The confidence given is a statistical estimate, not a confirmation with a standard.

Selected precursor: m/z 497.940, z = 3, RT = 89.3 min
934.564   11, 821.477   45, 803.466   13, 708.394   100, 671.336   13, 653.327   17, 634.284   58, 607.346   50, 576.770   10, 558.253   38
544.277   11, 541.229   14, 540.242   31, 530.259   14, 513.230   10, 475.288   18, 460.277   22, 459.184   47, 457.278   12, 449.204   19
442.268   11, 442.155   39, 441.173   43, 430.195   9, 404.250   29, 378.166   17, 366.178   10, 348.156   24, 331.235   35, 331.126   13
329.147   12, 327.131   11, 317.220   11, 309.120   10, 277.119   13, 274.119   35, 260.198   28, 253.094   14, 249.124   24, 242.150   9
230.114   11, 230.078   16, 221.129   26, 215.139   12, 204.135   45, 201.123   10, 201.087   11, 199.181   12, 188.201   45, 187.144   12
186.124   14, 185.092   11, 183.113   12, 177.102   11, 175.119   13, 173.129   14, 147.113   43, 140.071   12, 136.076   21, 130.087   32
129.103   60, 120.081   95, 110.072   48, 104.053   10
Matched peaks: F immonium = 120.081, y1-18 = 129.103, y1-17 = 130.087, y1 = 147.113, int(LT-28) = 187.144, int(EA) = 201.087, int(LT) = 215.139, int(TF-28) = 221.129, int(ND) = 230.078, b2 = 230.114, int(TF) = 249.124, y2 = 260.198, int(FE) = 277.119, b3-17 = 327.131, int(NDV) = 329.147, int(TND) = 331.126, y3 = 331.235, int(FEA) = 348.156, int(TFE) = 378.166, int(TNDV) = 430.195, b4-18 = 441.173, b4-17 = 442.155, y4-18 = 442.268, int(TFEA) = 449.204, b4 = 459.184, y4 = 460.277, a5 = 530.259, b5-18 = 540.242, b5-17 = 541.229, b5 = 558.253, y5 = 607.346, b6-18 = 653.327, b6 = 671.336, y6 = 708.394, y7-18 = 803.466, y7 = 821.477, y8 = 934.564
Likeliest peptide: QTNDVLLTFEALK (confidence 99%)
Calculated mass: 1490.7981 Da | Share of listed intensity explained: 67% | Bonds covered: 10 of 12 | Protein: DDB1- and CUL4-associated factor 1 (DCAF1, Q9Y4B6) | Protein positions: 364-376 | Protein's organism: Homo sapiens | Order not fixed by the main ion series: Q1-T2, N3-D4

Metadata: The sample analysed here came from Homo sapiens. Conditions of this sample: material: kidney tissue; method: LC-MS/MS, Q Exactive HF. Proteins were proteolysed with trypsin. The spectra were recorded with HCD fragmentation.